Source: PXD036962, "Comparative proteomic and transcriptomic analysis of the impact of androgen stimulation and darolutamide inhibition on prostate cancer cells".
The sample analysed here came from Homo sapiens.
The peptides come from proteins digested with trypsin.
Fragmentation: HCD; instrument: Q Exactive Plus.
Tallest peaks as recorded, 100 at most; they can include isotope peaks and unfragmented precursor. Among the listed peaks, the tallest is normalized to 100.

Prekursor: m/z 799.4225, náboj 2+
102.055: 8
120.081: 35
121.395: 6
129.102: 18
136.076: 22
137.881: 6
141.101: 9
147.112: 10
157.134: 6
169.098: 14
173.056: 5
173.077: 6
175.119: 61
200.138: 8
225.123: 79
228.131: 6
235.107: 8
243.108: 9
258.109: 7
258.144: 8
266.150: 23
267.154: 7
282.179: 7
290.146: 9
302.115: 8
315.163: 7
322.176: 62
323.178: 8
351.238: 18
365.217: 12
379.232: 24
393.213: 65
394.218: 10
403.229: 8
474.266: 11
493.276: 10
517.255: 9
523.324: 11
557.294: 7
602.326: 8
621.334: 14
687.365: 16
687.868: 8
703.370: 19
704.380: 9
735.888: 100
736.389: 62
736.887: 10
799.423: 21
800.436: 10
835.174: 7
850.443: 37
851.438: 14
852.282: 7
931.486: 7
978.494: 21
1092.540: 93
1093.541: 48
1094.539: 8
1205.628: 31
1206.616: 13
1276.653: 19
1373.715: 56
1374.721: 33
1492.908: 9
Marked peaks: 175.119 [y1 +R]; 290.146 [y2 +D]; 403.229 [y3 +L]; 474.266 [y4 +A]; 602.326 [y5 +Q]; 703.370 [y6 +T]; 850.443 [y7 +F]; 978.494 [y8 +Q]; 1092.540 [y9 +N]; 1205.628 [y10 +I]; 1276.653 [y11 +A]; 1373.715 [y12 +P]; 687.365 [y12²⁺]; 735.888 [y13²⁺ +P]; 225.123 [b2 +[Formyl]-VP]; 322.176 [b3 +P]; 393.213 [b4 +A]; 365.217 [a4]; 799.423 [parent²⁺]; 141.101 [internal PA-CO]; 169.098 [internal PA]; 243.108 [internal NQ]; 266.150 [internal PPA]; 282.179 [internal PAI]; 379.232 [internal PPAI]; 493.276 [internal PPAIN]; 621.334 [internal PPAINQ]; 120.081 [Imm-F]; 267.154 [internal PPA M+1]; 323.178 [b3 M+1]; 394.218 [b4 M+1]; 687.868 [y12²⁺ M+1]; 736.389 [y13²⁺ M+1]; 736.887 [y13²⁺ M+2]; 1093.541 [y9 M+1]; 1094.539 [y9 M+2]; 1374.721 [y12 M+1]
Best hit: [Formyl]-VPPAINQFTQALDR
ID confidence: 85%
Formula: C71H112N20O22
Theoretical neutral mass: 1596.8260 Da
Precursor error: +2.8 ppm
Species: Homo sapiens
Measured neutral mass: 1596.830 Da